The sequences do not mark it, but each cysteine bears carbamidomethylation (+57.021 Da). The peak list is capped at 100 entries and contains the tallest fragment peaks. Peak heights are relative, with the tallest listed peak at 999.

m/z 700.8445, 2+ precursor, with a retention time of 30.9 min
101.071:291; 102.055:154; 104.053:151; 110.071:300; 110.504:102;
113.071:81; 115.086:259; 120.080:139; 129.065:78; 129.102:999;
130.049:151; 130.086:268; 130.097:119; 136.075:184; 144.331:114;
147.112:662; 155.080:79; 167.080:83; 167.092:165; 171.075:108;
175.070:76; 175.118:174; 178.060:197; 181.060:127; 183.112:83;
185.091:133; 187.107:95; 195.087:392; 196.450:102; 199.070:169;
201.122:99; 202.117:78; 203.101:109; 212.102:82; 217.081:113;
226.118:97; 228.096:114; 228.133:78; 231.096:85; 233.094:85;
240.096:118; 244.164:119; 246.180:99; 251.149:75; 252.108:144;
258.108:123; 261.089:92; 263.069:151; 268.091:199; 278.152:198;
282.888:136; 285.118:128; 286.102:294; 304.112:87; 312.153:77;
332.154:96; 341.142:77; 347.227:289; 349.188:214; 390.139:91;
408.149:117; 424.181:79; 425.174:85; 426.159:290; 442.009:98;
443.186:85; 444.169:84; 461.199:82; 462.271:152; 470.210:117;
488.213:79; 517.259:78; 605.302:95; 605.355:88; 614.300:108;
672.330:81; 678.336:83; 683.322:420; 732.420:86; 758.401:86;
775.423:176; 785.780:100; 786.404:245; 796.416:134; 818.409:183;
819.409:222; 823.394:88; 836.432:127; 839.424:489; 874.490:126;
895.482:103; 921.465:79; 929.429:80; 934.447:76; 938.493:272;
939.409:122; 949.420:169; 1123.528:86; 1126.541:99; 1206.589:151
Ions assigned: 147.112 y1; 278.152 y2; 349.188 y3; 462.271 y4; 934.447 y8; 1206.589 y11; 672.330 y12++; 195.087 b2; 252.108 b3; 939.409 b9; 470.210 b9++; 1123.528 b11; 129.102 y1-H2O; 130.086 y1-NH3; 461.199 b9-H2O++; 167.092 a2; 102.055 immonium E; 104.053 immonium M; 110.071 immonium H
Possible sequences:
* GHGSKEDIDIAMK (confidence 0.99)
Formula: C58H97N17O21S | Monoisotopic mass: 1399.6766 Da | Explained intensity: 29% | Bonds covered: 8 of 12 | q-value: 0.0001 | Protein: 3-hydroxyacyl-CoA dehydrogenase (HADH, A0A671WSK9) | Protein positions: 232-244 | Neutral mass: 1399.674 Da | Order not fixed by the main ion series: S4-K5, E6-D9

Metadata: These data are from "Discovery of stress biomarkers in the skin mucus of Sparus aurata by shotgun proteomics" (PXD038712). Origin (species): Sparus aurata. Experimental condition: material: skin mucus; treatment: hypoxia. The enzyme used for digestion was trypsin. Data acquired on Q Exactive.